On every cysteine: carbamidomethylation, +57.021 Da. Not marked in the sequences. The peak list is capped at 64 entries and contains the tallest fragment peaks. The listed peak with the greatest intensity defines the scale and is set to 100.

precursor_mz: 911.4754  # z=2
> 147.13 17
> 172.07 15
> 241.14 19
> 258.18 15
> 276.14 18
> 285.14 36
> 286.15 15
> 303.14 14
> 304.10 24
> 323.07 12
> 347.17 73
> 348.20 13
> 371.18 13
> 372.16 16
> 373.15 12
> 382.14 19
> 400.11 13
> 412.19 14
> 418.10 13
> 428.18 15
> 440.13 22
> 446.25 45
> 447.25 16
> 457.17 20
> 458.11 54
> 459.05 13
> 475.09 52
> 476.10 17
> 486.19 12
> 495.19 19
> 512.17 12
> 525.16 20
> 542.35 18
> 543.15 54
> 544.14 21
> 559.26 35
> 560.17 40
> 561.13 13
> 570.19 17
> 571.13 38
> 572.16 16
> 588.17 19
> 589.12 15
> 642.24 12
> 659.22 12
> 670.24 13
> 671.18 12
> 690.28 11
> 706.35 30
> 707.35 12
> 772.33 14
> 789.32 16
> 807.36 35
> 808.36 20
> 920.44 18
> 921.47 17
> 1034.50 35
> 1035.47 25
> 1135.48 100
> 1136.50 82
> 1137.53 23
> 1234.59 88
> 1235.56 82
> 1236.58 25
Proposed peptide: DGMNGIVTNLTFLVAEK
Chance of being right: 99%
Other contenders: nothing close
PTMs: none | Calculated mass: 1820.9342 Da | Error: +1.1 ppm | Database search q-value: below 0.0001 | Source protein: Integrator complex subunit 3 (IntS3, Q7PLS8) | Position in protein: 95-111 | Neutral mass: 1820.936 Da | Stretches of unproven order: D1-M3
Explained peaks:
ion	m/z
y10	1135.48
y11	1234.59
y11 M+1	1235.56
y10 M+1	1136.50
y3	347.17
b5-NH3	458.11
b5	475.09
y4	446.25
a6	560.17
b6-NH3	571.13
y7	807.36
y9	1034.50
y5	559.26
y6	706.35
y9 M+1	1035.47
b3	304.10
y7 M+1	808.36
b5-H2O	457.17
b6	588.17
y8	920.44
y2	276.14
y1	147.13
b5 M+1	476.10
b6-H2O	570.19
b6-NH3 M+1	572.16
y4 M+1	447.25
y4-H2O	428.18
b4	418.10
b5-NH3 M+1	459.05
b7-NH3	670.24
b4-H2O	400.11
y6 M+1	707.35
a7	659.22

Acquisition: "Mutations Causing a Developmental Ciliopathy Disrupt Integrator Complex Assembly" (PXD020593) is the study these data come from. The study covers Drosophila melanogaster and Homo sapiens. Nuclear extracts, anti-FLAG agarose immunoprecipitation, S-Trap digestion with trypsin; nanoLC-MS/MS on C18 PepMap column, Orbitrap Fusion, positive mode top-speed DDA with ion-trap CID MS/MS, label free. Sample details: strain: S2. Digestion of the proteins employed trypsin. The mass spectrometer used for acquisition was Orbitrap Fusion. Fragment tolerance: 0.5 m/z.